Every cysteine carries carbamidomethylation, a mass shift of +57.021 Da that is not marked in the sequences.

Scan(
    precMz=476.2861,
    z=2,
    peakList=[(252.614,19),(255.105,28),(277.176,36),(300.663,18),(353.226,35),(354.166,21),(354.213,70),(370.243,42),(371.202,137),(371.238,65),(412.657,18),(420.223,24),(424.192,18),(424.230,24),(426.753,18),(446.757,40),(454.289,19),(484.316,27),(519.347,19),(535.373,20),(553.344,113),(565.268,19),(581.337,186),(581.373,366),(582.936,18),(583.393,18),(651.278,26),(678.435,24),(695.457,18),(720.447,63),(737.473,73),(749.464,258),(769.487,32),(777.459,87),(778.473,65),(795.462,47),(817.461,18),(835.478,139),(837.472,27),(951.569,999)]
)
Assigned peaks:
353.23  y3-H2O
354.21  y3-NH3
371.20  b3
371.24  y3
426.75  y7 2+
484.32  y4
553.34  a5
581.34  b5
581.37  y5
720.45  y6-NH3
737.47  y6
749.46  a7
777.46  b7
835.48  y7-NH3
951.57  prec
Putative IDs:
1. VDRPLPVR	0.99
Chemical formula: C42H74N14O11; Calculated monoisotopic mass: 950.5661 Da; Intensity explained: 80%; Bonds covered: 6 of 7; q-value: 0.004; Measured neutral mass: 950.558 Da

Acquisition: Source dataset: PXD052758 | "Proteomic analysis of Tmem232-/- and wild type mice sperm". Organism of origin: Mus musculus. The sample: material: sperm from caudal epididymis; time: 8 weeks old; multiplexed genotypes: Tmem232 knockout and wild type. Digested with trypsin. Spectra were acquired on timsTOF Pro. Where isotope peaks gave a fragment's charge, it was converted to its singly charged m/z.